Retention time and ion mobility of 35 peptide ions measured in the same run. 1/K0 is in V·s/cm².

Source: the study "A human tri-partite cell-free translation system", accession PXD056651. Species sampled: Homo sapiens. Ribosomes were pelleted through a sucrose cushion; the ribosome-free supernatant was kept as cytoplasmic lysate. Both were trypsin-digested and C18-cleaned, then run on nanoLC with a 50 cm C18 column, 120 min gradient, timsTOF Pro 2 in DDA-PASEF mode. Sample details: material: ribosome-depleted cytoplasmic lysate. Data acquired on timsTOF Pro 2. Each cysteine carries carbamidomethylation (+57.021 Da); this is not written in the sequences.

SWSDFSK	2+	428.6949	37.4	0.784
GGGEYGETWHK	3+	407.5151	19.3	0.722
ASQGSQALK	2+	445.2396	9.2	0.774
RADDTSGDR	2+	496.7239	0.1	0.798
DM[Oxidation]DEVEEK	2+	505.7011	10.7	0.825
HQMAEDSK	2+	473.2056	3.9	0.790
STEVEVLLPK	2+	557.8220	65.8	0.888
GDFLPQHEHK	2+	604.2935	17.5	0.898
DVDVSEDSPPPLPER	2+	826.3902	58.5	1.013
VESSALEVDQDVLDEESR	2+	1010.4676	68.3	1.147
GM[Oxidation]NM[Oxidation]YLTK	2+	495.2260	18.8	0.828
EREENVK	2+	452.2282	3.8	0.781
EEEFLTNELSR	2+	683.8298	61.6	0.964
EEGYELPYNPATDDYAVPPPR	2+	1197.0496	79.6	1.230
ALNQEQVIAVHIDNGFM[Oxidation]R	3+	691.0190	69.9	0.979
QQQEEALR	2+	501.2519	13.0	0.849
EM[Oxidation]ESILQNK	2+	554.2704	27.2	0.879
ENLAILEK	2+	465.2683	50.5	0.806
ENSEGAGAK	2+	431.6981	0.9	0.739
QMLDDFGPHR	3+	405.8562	44.3	0.729
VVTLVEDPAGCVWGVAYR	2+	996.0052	93.2	1.164
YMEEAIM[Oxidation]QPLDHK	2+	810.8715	46.0	1.082
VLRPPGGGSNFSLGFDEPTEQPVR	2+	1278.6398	74.8	1.276
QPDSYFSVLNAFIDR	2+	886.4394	104.7	1.104
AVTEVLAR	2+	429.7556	34.4	0.773
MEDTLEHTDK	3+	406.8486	15.6	0.746
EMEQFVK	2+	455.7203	34.5	0.792
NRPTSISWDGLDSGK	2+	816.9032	51.7	1.040
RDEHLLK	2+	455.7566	10.0	0.790
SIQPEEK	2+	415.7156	11.5	0.770
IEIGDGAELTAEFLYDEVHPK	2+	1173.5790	103.9	1.400
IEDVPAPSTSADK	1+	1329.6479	34.4	1.540
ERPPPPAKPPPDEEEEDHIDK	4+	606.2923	23.5	0.916
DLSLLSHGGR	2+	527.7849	45.1	0.879
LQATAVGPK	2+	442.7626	23.0	0.772